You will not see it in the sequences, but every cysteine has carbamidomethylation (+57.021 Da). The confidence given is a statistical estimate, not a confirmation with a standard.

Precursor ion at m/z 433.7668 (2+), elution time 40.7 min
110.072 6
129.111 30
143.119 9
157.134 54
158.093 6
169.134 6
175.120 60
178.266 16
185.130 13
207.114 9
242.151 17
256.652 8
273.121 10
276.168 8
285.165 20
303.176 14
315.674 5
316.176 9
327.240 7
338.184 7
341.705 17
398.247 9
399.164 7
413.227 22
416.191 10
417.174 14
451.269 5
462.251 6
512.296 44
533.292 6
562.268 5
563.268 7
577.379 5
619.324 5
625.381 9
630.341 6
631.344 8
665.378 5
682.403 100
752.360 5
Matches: {"ALGIVHTR": "99%"}
Error: +6.5 ppm
Intensity explained: 64%
Backbone bonds with an ion: 7 of 7
From protein: GTP pyrophosphokinase rsh (relA, Q2KAE8)
Species: Rhizobium etli
Measured neutral mass: 865.519 Da
Fragment ions: {"y6": 682.403, "y1": 175.120, "a2": 157.134, "y4": 512.296, "y3": 413.227, "y6(2+)": 341.705, "b3": 242.151, "b2": 185.130, "y5": 625.381, "y7(2+)": 398.247, "y2": 276.168, "y4(2+)": 256.652, "internal VHT": 338.184, "H immonium": 110.072, "y1-NH3": 158.093, "y6-NH3": 665.378, "internal IVHT": 451.269}

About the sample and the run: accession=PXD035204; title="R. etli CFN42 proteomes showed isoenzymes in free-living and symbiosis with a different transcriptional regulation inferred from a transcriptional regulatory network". Taxon: Rhizobium etli CFN 42. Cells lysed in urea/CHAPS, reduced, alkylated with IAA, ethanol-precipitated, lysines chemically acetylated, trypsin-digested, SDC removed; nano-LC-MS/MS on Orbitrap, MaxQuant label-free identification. Experimental condition: strain: CFN42; material: bacteroids from root nodules; setting: symbiosis with Phaseolus vulgaris; time: 18 days post-inoculation. Protein cleavage by trypsin. Precursors were fragmented using HCD; instrument: LTQ.